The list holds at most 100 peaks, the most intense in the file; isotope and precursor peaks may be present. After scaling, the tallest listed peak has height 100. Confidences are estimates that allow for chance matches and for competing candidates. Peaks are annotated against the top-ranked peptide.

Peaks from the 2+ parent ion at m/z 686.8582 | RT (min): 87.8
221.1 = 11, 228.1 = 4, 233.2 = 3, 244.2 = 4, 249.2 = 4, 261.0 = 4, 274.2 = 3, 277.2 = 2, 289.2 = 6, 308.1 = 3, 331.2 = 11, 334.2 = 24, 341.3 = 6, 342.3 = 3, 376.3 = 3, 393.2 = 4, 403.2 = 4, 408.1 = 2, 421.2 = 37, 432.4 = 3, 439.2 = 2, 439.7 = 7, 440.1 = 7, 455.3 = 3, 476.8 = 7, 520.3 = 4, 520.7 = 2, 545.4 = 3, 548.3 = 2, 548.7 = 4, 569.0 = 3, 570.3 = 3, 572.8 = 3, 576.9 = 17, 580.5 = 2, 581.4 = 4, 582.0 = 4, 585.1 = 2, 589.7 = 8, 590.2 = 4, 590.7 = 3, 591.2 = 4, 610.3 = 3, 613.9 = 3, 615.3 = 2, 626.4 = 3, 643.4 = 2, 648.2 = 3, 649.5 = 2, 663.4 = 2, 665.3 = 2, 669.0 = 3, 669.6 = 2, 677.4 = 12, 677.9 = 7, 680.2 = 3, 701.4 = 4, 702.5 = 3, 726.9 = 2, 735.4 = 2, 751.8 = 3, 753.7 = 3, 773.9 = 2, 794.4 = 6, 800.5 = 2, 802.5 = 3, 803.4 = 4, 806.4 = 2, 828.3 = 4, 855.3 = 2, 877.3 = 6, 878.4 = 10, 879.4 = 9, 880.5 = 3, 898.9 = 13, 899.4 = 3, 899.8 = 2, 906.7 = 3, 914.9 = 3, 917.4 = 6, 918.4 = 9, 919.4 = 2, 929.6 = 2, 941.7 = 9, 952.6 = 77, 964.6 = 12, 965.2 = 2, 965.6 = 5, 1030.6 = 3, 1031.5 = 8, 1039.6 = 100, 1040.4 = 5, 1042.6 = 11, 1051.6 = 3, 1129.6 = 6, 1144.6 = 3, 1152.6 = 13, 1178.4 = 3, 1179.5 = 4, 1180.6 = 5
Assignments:
ion	m/z
y2 +PK	244.2
y3 +S	331.2
y4 +T	432.4
y5 +I	545.4
y8 +PYF	952.6
y9 +S	1039.6
y10 +I	1152.6
y10++	576.9
b2 +GY	221.1
b3 +I	334.2
b4 +S	421.2
b7 +PYF	828.3
b8 +I	941.7
b9 +T	1042.6
b10 +S	1129.6
b4-H2O	403.2
b6-H2O	663.4
a4	393.2
ID: GYISPYFITSPK
Confidence: confident, 99%
Modified residues: none
Molecular formula: C67H97N13O18
Precursor error: -4.1 ppm
Backbone bonds with an ion: 7 of 11
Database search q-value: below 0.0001
From protein: Uncharacterized protein (AB1Y20_020733, A0AB34JW33)
Protein's organism: Prymnesium parvum
Observed mass: 1371.702 Da
Order taken from the database: G1-Y2, P5-F7, P11-K12

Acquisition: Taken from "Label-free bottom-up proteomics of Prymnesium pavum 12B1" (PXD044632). The origin of the sample is Prymnesium parvum. Conditions of this sample: strain: 12B1; material: lyophilized cell pellet; extract: tryptic peptides (urea/SDS lysate). The protease here was trypsin. Spectra from Orbitrap Fusion, fragmentation method CID. Expect fragment mass errors of up to 0.5 m/z.